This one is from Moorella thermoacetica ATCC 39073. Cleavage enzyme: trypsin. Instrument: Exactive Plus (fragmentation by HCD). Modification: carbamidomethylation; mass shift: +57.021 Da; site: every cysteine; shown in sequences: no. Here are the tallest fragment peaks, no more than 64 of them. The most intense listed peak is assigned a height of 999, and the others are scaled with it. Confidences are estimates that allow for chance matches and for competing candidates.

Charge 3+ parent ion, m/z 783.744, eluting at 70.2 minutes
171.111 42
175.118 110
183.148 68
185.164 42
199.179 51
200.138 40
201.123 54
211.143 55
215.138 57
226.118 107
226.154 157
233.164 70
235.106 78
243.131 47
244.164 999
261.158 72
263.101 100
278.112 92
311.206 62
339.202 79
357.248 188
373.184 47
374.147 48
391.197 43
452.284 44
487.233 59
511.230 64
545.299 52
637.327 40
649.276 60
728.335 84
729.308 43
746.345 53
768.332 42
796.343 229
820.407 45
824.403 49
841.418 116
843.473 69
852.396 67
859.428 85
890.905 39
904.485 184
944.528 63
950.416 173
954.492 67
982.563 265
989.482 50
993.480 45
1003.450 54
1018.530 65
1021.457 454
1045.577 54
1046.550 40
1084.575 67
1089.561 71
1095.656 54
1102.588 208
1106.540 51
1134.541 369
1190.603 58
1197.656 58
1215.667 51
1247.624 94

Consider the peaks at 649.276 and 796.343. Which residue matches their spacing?
Observed 147.067, residue mass 147.068, matched to phenylalanine (F).

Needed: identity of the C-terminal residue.
Lysine, i.e. K.

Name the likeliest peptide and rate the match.
KEFEDFPGAILGTTNCVLIPK
Certainty: firm, 99%

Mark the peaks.
ion	m/z
int LG	171.111
int IP-CO	183.148
int IP	211.143
int PGA	226.118
y2-H2O	226.154
int DF-CO	235.106
y2	244.164
int DF	263.101
int PGAI	339.202
y3	357.248
int FPGA	373.184
int NCV	374.147
int PGAIL	452.284
int NCVL	487.233
b9++	511.230
b5	649.276
b6	796.343
y7	843.473
b16++	890.905
y8	944.528
b8	950.416
b9-H2O	1003.450
b9	1021.457
y9	1045.577
y19++	1046.550
y10-H2O	1084.575
y10	1102.588
a10	1106.540
b10	1134.541
y11-H2O	1197.656
y11	1215.667
b11	1247.624

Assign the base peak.
m/z 244.164 is due to y2, that is, the last 2 residues (PK), charge 1+.

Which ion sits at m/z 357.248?
The ion y3 accounts for m/z 357.248: the last 3 residues (IPK), charge 1+.